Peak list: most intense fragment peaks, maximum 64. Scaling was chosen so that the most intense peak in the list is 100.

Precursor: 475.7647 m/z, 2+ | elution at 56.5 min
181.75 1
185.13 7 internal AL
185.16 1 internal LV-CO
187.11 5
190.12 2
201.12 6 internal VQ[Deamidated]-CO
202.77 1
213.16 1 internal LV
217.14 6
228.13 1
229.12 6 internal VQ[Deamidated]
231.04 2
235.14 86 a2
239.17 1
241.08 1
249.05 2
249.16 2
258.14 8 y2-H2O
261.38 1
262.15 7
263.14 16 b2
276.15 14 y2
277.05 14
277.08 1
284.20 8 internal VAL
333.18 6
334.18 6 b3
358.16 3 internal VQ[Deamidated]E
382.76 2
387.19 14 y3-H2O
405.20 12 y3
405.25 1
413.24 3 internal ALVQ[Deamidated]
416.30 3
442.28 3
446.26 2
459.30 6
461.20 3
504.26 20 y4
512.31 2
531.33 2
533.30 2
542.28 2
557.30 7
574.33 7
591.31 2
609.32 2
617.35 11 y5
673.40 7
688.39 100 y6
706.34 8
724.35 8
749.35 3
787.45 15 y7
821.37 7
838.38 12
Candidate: YVALVQ[Deamidated]EK
How sure: 95%
Not ruled out: none found
Modifications: deamidation on Q6
Explained intensity: 69%
Bond coverage: 6 of 7
Observed mass: 949.515 Da

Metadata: Species of origin: Homo sapiens. The sample: run type: fraction series; material: cell lysate tryptic digest; method: 2D SCX-RP UHPLC-MS/MS, long gradients; fraction: SCX 10 mM salt step. Digestion: trypsin. Fragmentation technique: HCD.